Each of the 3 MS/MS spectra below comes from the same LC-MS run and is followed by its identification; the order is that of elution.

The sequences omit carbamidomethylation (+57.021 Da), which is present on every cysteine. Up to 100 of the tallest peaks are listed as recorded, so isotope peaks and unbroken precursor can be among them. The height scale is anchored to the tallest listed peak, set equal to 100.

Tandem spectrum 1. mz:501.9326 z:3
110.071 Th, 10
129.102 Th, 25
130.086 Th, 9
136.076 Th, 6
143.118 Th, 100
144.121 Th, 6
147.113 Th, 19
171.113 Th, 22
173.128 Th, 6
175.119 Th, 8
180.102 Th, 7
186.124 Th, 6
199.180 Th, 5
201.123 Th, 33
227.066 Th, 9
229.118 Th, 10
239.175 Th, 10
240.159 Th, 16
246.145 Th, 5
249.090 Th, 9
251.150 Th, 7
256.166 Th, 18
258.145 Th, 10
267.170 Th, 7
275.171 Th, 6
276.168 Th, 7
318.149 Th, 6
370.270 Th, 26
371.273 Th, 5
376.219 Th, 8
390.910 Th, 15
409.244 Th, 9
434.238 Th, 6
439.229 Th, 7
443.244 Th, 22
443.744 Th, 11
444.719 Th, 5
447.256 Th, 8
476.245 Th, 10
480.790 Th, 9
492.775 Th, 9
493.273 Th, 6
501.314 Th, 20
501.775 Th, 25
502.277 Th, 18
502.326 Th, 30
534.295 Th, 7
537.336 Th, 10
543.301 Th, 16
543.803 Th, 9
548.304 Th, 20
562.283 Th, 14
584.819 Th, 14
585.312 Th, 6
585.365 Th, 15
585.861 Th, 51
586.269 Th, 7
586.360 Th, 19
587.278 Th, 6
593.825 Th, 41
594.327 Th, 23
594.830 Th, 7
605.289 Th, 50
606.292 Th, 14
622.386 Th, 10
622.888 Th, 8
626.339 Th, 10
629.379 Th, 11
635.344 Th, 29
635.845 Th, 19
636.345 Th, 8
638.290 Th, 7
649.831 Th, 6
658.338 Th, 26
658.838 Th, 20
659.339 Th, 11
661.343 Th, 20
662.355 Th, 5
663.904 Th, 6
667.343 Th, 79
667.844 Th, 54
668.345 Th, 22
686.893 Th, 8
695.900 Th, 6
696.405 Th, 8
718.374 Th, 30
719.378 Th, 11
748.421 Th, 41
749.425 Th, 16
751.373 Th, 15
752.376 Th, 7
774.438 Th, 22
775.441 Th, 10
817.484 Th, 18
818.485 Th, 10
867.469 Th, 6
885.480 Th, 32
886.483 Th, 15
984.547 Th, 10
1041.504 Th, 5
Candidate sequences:
1. GLM[+15.9949]TTVHSLTATQK | 0.99
Calculated mass: 1502.7763 Da
Intensity explained: 56%
Taxon: Saccharomyces cerevisiae
Fragment ions: 147.113 y(1) | 275.171 y(2) | 376.219 y(3) | 447.256 y(4) | 548.304 y(5) | 748.421 y(7) | 885.480 y(8) | 443.244 y(8) 2+ | 984.547 y(9) | 492.775 y(9) 2+ | 543.301 y(10) 2+ | 593.825 y(11) 2+ | 667.343 y(12) 2+ | 171.113 b(2) | 318.149 b(3) | 129.102 y(1)-H2O | 130.086 y(1)-NH3 | 258.145 y(2)-NH3 | 180.102 y(3)-NH3 2+ | 867.469 y(8)-H2O | 434.238 y(8)-H2O 2+ | 534.295 y(10)-H2O 2+ | 584.819 y(11)-H2O 2+ | 585.312 y(11)-NH3 2+ | 635.344 y(12)-CH4SO 2+ | 658.338 y(12)-H2O 2+ | 143.118 a(2) | 173.128 internal TV-CO | 201.123 internal TV | 249.090 internal M[+15.9949]T | 439.229 internal TTVH | 110.071 imm(H) | 144.121 a(2) isotope | 443.744 y(8) 2+ isotope | 493.273 y(9) 2+ isotope | 543.803 y(10) 2+ isotope | 594.327 y(11) 2+ isotope | 594.830 y(11) 2+ 2nd isotope | 635.845 y(12)-CH4SO 2+ isotope | 636.345 y(12)-CH4SO 2+ 2nd isotope | 658.838 y(12)-H2O 2+ isotope | 659.339 y(12)-H2O 2+ 2nd isotope | 667.844 y(12) 2+ isotope | 668.345 y(12) 2+ 2nd isotope | 749.425 y(7) isotope | 886.483 y(8) isotope

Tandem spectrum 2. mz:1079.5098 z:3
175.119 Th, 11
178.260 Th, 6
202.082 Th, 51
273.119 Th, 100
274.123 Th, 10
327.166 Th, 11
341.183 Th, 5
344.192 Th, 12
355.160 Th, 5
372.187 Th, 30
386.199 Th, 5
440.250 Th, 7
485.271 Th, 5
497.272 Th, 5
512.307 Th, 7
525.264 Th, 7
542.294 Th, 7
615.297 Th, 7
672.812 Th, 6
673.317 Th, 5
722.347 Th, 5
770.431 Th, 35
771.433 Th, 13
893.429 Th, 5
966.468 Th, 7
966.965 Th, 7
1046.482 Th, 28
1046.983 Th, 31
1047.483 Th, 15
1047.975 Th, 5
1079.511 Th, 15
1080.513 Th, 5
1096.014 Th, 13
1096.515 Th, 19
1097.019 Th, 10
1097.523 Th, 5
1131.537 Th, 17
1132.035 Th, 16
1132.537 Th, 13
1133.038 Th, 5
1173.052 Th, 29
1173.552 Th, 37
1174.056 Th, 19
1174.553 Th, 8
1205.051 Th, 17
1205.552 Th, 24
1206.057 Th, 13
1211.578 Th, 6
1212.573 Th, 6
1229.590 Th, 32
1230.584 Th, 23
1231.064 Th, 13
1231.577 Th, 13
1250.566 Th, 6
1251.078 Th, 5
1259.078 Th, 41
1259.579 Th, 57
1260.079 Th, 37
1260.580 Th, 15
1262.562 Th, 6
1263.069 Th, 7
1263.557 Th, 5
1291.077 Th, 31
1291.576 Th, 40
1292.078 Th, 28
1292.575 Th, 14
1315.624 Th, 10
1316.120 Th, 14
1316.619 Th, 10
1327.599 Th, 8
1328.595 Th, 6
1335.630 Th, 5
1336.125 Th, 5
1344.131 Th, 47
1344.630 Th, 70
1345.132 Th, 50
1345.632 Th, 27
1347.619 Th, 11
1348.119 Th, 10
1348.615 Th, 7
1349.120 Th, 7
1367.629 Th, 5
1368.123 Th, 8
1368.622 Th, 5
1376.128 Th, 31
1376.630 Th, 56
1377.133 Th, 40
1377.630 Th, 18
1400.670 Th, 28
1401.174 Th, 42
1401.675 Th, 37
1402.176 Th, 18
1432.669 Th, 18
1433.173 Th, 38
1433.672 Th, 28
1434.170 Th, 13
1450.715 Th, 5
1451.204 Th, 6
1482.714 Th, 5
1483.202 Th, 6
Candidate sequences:
1. SNAVLGLGDM[+15.9949]AVCFNNLVDENTDYLYRR with an M+1 precursor | 0.99
Calculated mass: 3234.5074 Da
Intensity explained: 91%
Taxon: Saccharomyces cerevisiae
Fragment ions: 175.119 y(1) | 770.431 y(5) | 1229.590 y(9) | 615.297 y(9) 2+ | 672.812 y(10) 2+ | 722.347 y(11) 2+ | 966.468 y(15) 2+ | 1046.482 y(16) 2+ | 1096.014 y(17) 2+ | 1131.537 y(18) 2+ | 1205.051 y(19) 2+ | 1262.562 y(20) 2+ | 1291.077 y(21) 2+ | 1347.619 y(22) 2+ | 1376.128 y(23) 2+ | 1432.669 y(24) 2+ | 202.082 b(2) | 273.119 b(3) | 372.187 b(4) | 485.271 b(5) | 542.294 b(6) | 1211.578 y(9)-H2O | 1212.573 y(9)-NH3 | 1327.599 y(10)-NH3 | 1173.052 y(19)-CH4SO 2+ | 1259.078 y(21)-CH4SO 2+ | 1315.624 y(22)-CH4SO 2+ | 1344.131 y(23)-CH4SO 2+ | 1400.670 y(24)-CH4SO 2+ | 355.160 b(4)-NH3 | 525.264 b(6)-NH3 | 344.192 a(4) | 274.123 b(3) isotope | 673.317 y(10) 2+ isotope | 771.433 y(5) isotope | 966.965 y(15) 2+ isotope | 1046.983 y(16) 2+ isotope | 1047.483 y(16) 2+ 2nd isotope | 1096.515 y(17) 2+ isotope | 1097.019 y(17) 2+ 2nd isotope | 1097.523 y(17) 2+ 3rd isotope | 1132.035 y(18) 2+ isotope | 1132.537 y(18) 2+ 2nd isotope | 1133.038 y(18) 2+ 3rd isotope | 1173.552 y(19)-CH4SO 2+ isotope | 1174.056 y(19)-CH4SO 2+ 2nd isotope | 1174.553 y(19)-CH4SO 2+ 3rd isotope | 1205.552 y(19) 2+ isotope | 1206.057 y(19) 2+ 2nd isotope | 1230.584 y(9) isotope | 1259.579 y(21)-CH4SO 2+ isotope | 1260.079 y(21)-CH4SO 2+ 2nd isotope | 1260.580 y(21)-CH4SO 2+ 3rd isotope | 1263.069 y(20) 2+ isotope | 1291.576 y(21) 2+ isotope | 1292.078 y(21) 2+ 2nd isotope | 1292.575 y(21) 2+ 3rd isotope | 1316.120 y(22)-CH4SO 2+ isotope | 1316.619 y(22)-CH4SO 2+ 2nd isotope | 1328.595 y(10)-NH3 isotope | 1344.630 y(23)-CH4SO 2+ isotope | 1345.132 y(23)-CH4SO 2+ 2nd isotope | 1345.632 y(23)-CH4SO 2+ 3rd isotope | 1348.119 y(22) 2+ isotope | 1348.615 y(22) 2+ 2nd isotope | 1349.120 y(22) 2+ 3rd isotope | 1376.630 y(23) 2+ isotope | 1377.133 y(23) 2+ 2nd isotope | 1377.630 y(23) 2+ 3rd isotope | 1401.174 y(24)-CH4SO 2+ isotope | 1401.675 y(24)-CH4SO 2+ 2nd isotope | 1402.176 y(24)-CH4SO 2+ 3rd isotope | 1433.173 y(24) 2+ isotope | 1433.672 y(24) 2+ 2nd isotope | 1434.170 y(24) 2+ 3rd isotope

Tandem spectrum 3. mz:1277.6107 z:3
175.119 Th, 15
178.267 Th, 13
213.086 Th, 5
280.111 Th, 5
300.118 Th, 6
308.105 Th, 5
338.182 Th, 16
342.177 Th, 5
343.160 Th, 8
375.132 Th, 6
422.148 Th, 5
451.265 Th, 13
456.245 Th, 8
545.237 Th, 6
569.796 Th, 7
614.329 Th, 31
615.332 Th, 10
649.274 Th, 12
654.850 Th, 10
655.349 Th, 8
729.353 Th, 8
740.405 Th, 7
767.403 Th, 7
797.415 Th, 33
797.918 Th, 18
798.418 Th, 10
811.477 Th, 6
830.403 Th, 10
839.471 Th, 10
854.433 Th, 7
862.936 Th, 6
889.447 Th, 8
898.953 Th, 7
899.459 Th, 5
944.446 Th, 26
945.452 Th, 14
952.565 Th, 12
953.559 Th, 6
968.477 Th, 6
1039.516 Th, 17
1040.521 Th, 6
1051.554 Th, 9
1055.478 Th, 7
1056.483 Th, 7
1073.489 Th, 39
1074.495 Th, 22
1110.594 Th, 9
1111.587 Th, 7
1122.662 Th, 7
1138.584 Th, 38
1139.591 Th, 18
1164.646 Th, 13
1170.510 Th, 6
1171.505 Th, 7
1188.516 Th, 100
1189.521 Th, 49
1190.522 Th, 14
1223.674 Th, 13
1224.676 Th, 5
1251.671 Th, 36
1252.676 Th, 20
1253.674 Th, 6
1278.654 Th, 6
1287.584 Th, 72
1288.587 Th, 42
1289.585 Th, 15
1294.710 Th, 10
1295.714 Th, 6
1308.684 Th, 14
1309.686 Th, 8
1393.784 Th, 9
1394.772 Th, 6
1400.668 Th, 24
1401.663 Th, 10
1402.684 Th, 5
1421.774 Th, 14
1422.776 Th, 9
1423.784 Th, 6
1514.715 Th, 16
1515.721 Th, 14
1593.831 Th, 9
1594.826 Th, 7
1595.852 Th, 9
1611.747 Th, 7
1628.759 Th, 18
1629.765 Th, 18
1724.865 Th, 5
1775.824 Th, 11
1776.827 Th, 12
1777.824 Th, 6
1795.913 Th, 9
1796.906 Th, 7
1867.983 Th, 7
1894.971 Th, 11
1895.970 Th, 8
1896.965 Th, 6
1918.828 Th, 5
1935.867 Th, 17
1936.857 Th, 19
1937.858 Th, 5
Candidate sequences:
1. SPDPTIRSNAVLGLGDMAVCFNNLVDENTDYLYR with an M+1 precursor | 0.99
Calculated mass: 3828.8087 Da
Intensity explained: 86%
Taxon: Saccharomyces cerevisiae
Fragment ions: 175.119 y(1) | 338.182 y(2) | 451.265 y(3) | 614.329 y(4) | 729.353 y(5) | 830.403 y(6) | 944.446 y(7) | 1073.489 y(8) | 1188.516 y(9) | 1287.584 y(10) | 1400.668 y(11) | 1514.715 y(12) | 1628.759 y(13) | 1775.824 y(14) | 1935.867 y(15) | 300.118 b(3) | 767.403 b(7) | 854.433 b(8) | 968.477 b(9) | 1039.516 b(10) | 1138.584 b(11) | 569.796 b(11) 2+ | 1251.671 b(12) | 1308.684 b(13) | 654.850 b(13) 2+ | 1421.774 b(14) | 1593.831 b(16) | 797.415 b(16) 2+ | 1724.865 b(17) | 862.936 b(17) 2+ | 1795.913 b(18) | 1894.971 b(19) | 1055.478 y(8)-H2O | 1170.510 y(9)-H2O | 1918.828 y(15)-NH3 | 889.447 b(18)-H2O 2+ | 1110.594 a(11) | 1223.674 a(12) | 1393.784 a(14) | 213.086 internal PD | 280.111 internal CF-CO | 308.105 internal CF | 342.177 internal NNL | 343.160 internal GLGD | 375.132 internal GDMA | 422.148 internal CFN | 615.332 y(4) isotope | 655.349 b(13) 2+ isotope | 797.918 b(16) 2+ isotope | 798.418 b(16) 2+ 2nd isotope | 945.452 y(7) isotope | 1040.521 b(10) isotope | 1056.483 y(8)-H2O isotope | 1074.495 y(8) isotope | 1139.591 b(11) isotope | 1171.505 y(9)-H2O isotope | 1189.521 y(9) isotope | 1190.522 y(9) 2nd isotope | 1224.676 a(12) isotope | 1252.676 b(12) isotope | 1253.674 b(12) 2nd isotope | 1288.587 y(10) isotope | 1289.585 y(10) 2nd isotope | 1309.686 b(13) isotope | 1401.663 y(11) isotope | 1422.776 b(14) isotope | 1423.784 b(14) 2nd isotope | 1515.721 y(12) isotope | 1594.826 b(16) isotope | 1629.765 y(13) isotope | 1776.827 y(14) isotope | 1777.824 y(14) 2nd isotope | 1796.906 b(18) isotope | 1895.970 b(19) isotope | 1896.965 b(19) 2nd isotope | 1936.857 y(15) isotope | 1937.858 y(15) 2nd isotope

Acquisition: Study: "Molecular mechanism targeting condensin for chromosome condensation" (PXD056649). Species sampled: Saccharomyces cerevisiae. Digestion was done with trypsin. Acquisition instrument: Orbitrap Fusion Lumos.